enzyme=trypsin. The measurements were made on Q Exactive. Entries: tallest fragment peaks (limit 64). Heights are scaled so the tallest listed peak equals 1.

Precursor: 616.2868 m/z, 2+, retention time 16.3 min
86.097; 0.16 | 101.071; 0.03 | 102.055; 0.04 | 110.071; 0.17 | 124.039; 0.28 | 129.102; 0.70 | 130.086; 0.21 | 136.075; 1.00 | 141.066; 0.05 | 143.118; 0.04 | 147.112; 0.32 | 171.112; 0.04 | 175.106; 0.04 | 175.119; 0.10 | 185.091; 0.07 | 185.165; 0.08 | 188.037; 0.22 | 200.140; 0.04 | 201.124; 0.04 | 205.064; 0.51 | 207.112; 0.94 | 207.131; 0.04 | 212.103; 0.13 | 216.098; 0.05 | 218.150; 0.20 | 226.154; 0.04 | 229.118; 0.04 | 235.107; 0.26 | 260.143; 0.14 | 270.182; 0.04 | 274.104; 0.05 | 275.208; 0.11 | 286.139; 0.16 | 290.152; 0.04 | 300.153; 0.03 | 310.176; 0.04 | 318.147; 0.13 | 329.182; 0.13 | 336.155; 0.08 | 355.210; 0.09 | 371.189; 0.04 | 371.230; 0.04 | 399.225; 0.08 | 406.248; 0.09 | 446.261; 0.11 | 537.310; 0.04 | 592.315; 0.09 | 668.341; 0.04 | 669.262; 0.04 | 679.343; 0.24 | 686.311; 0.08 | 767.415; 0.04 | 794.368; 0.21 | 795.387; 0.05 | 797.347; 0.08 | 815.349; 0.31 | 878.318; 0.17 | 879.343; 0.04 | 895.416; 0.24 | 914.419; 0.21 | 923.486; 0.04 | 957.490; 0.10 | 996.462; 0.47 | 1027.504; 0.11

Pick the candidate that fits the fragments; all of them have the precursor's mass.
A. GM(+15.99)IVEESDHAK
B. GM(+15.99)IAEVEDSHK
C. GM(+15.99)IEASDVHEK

A, peptide GM(+15.99)IVEESDHAK. Matching b and y ions: 9 for A, 5 for B and 5 for C.

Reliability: 0.99
Fragment assignments: immonium L/I at 86.097, immonium E at 102.055, immonium H at 110.071, y(1)-H2O at 129.102, y(1)-NH3 at 130.086, b(2)-CH4SO at 141.066, y(1) at 147.112, y(2)-H2O at 200.140, y(2)-NH3 at 201.124, b(2) at 205.064, y(2) at 218.150, a(3) at 290.152, b(3) at 318.147, y(3) at 355.210, y(6) at 686.311, y(7)-H2O at 797.347, y(7) at 815.349, y(8) at 914.419, y(9) at 1027.504